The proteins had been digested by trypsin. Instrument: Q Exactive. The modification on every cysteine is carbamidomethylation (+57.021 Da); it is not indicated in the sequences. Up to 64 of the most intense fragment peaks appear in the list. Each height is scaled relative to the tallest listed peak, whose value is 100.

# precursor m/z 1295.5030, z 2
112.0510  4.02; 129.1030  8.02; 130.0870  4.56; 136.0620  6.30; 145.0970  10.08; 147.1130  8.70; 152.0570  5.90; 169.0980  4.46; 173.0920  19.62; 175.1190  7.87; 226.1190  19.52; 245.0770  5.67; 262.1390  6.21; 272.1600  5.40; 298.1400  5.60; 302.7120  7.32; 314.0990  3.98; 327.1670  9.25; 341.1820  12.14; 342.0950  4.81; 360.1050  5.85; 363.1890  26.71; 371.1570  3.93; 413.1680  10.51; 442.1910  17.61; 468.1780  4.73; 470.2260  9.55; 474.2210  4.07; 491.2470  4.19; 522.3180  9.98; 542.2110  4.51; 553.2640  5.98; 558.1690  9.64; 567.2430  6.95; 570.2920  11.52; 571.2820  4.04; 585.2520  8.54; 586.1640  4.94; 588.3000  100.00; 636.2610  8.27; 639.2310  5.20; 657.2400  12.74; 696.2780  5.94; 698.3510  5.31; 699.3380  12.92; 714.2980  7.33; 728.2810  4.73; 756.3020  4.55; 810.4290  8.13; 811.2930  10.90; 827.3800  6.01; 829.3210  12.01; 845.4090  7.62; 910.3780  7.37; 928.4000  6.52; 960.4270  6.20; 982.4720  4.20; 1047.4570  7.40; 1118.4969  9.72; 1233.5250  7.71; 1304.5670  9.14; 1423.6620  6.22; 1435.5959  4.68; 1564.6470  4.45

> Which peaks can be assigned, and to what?
m/z 129.1030: y1-H2O+
m/z 130.0870: y1-NH3+
m/z 145.0970: a2+
m/z 147.1130: y1+
m/z 173.0920: b2+
m/z 226.1190: internal QP
m/z 245.0770: internal ED
m/z 262.1390: y2+
m/z 272.1600: b3+
m/z 327.1670: internal PQT
m/z 341.1820: b4-H3PO4+
m/z 342.0950: internal DED-H2O
m/z 360.1050: internal DED
m/z 363.1890: y3+
m/z 442.1910: internal PQTD
m/z 470.2260: b5-H3PO4+
m/z 474.2210: y4-NH3+
m/z 491.2470: y4+
m/z 570.2920: y5-H2O+
m/z 585.2520: b6-H3PO4+
m/z 588.3000: y5+
m/z 698.3510: y6-H2O+
m/z 699.3380: y6-NH3+
m/z 714.2980: b7-H3PO4+
m/z 829.3210: b8-H3PO4+
m/z 845.4090: y7+
m/z 928.4000: b9-H3PO4+
m/z 960.4270: y8+
m/z 1047.4570: y9+
m/z 1118.4969: y10+
m/z 1233.5250: y11+
m/z 1304.5670: y12+
m/z 1435.5959: y13+
m/z 1564.6470: y14+

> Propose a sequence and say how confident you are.
TAVS[Phospho]EDEDVEMADASDEQPQTDK (confident)

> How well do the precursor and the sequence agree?
Referenced to the computed m/z of 1295.5047, the error is -1.3 ppm.